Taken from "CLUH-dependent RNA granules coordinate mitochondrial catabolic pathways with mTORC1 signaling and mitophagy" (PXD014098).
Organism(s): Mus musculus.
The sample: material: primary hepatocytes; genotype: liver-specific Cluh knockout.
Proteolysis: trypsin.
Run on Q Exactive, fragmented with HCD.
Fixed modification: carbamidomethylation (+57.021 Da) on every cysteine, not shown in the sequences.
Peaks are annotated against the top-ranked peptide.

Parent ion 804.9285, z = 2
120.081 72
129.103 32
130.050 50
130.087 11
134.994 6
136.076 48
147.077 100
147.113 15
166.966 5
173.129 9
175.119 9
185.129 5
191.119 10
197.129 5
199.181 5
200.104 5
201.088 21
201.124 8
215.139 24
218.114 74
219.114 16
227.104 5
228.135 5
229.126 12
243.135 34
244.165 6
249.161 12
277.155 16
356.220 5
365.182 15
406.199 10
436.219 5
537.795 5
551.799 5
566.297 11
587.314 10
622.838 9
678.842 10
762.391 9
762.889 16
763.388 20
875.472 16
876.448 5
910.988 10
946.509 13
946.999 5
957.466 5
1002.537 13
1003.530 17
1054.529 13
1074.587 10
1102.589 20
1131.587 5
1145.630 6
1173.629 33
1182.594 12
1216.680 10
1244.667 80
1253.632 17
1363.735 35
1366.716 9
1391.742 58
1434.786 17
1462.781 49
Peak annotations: y(1) = 147.08 | y(2) = 218.11 | y(3) = 365.18 | y(4) = 436.22 | y(9) = 1054.53 | y(10) = 1182.59 | y(11) = 1253.63 | y(12) = 1366.72 | b(2) = 243.14 | b(3) = 356.22 | b(8) = 1003.53 | b(9) = 1102.59 | b(9)++ = 551.80 | b(10) = 1173.63 | b(10)++ = 587.31 | b(11) = 1244.67 | b(11)++ = 622.84 | b(12) = 1391.74 | b(13) = 1462.78 | y(1)-NH3 = 130.05 | y(2)-H2O = 200.10 | y(2)-NH3 = 201.09 | a(2) = 215.14 | a(10) = 1145.63 | a(11) = 1216.68 | a(12) = 1363.74 | a(13) = 1434.79 | LA internal = 185.13 | AF-CO internal = 191.12 | AF internal = 219.11 | immonium F = 120.08 | immonium Y = 136.08
Assignment: LELAQYREVAAFAQ (confidence 0.90)
PTMs: none; Chemical formula: C73H113N19O22; Monoisotopic mass: 1607.8308 Da; Mass error: +7.3 ppm; Share of listed intensity explained: 73%; Backbone bonds with an ion: 10 of 13; Cleavage: one end was not made by the enzyme